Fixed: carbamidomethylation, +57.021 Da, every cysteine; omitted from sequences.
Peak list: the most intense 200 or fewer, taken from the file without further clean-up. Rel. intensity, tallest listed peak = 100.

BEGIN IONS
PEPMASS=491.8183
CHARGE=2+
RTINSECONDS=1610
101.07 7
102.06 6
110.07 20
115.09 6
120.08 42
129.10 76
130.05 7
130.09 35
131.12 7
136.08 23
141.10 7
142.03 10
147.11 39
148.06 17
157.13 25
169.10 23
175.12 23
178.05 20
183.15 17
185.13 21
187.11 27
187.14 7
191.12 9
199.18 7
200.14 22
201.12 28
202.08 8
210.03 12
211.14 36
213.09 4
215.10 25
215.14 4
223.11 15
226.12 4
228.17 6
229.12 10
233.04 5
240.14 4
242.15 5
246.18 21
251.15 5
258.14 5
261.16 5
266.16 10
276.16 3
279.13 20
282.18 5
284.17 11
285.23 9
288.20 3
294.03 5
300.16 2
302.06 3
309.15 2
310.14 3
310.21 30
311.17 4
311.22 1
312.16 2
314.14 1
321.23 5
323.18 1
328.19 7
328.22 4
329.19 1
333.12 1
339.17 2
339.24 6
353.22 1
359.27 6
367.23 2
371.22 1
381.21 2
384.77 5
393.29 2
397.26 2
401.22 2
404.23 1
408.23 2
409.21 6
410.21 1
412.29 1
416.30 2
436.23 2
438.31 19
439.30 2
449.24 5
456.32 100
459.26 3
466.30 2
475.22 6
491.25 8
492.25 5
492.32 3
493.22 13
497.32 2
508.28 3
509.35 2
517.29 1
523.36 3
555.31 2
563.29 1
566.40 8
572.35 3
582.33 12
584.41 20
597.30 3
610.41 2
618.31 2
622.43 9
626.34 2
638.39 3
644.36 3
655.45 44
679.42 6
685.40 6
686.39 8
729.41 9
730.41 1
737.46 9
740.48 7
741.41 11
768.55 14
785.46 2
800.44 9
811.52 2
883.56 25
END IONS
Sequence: VDLAKPLVK
Confidence in the match: very strong
Modifications: none; Bond coverage: 8 of 8; From protein: Programmed cell death 6-interacting protein (Pdcd6ip, Q9WU78); Protein positions: 15-23; Precursor neutral mass: 981.622 Da; Order not shown by the fragments: none
Ion assignments: 456.32 -> y4, 129.10 -> y1-H2O, 655.45 -> y6, 147.11 -> y1, 130.09 -> y1-NH3, 310.21 -> internal-PLV, 187.11 -> a2, 215.10 -> b2, 883.56 -> y8, 246.18 -> y2, 584.41 -> y5, 438.31 -> y4-H2O, 737.46 -> b7, 328.19 -> b3, 228.17 -> y2-H2O, 359.27 -> y3, 339.24 -> internal-KPL, 384.77 -> y7^2+, 328.22 -> y6^2+, 300.16 -> internal-DLA, 381.21 -> b4-H2O, 311.22 -> internal-PLV isotope, 329.19 -> b3 isotope

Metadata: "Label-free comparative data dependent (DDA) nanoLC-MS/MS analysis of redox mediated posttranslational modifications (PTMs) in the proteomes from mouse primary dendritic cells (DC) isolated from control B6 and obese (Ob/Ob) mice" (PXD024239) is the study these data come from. The sample was taken from Mus musculus. Protein digestion was performed with trypsin. Acquisition was done on Q Exactive HF.